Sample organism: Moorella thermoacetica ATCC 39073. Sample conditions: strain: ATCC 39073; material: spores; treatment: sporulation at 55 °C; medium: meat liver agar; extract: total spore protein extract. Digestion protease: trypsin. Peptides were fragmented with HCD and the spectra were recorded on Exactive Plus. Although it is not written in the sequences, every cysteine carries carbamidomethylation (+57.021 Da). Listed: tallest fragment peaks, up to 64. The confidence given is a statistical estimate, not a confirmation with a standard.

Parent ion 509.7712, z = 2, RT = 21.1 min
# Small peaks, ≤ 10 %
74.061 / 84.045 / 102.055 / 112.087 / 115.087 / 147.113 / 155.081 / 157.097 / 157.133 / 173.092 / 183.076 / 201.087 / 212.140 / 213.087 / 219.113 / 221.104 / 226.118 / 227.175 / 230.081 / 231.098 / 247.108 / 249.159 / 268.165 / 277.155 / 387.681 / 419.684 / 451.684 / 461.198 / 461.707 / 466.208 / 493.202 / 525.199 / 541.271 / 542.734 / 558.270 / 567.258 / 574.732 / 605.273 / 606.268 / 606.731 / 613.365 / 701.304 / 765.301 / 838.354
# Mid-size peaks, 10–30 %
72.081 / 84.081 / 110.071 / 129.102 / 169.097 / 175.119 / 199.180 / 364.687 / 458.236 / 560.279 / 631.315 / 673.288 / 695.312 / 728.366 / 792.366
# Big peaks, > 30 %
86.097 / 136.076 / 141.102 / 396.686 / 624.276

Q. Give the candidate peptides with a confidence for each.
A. LIPAGTGM[Oxidation]SR
Probability: 0.99

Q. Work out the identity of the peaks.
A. imm T 74.061; imm L/I 86.097; imm R-NH3 112.087; internal-PA-CO 141.102; internal-PA 169.097; y1 175.119; a2 199.180; internal-PAG 226.118; b2 227.175; y8-CH4SO^2 364.687; y8-H2O^2 387.681; y8^2 396.686; y4 466.208; y6-CH4SO 560.279; y5 567.258; y6-H2O 606.268; y6 624.276; y7-CH4SO 631.315; y7 695.312; y8-CH4SO 728.366; y8 792.366

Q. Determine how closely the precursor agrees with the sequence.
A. The theoretical m/z is 509.7711, which gives an error of +0.1 ppm.

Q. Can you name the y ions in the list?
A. y1, y4, y5, y6, y7 and y8.

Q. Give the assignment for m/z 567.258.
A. The signal at m/z 567.258 is annotated y5: the last 5 residues (TGMSR), charge 1+.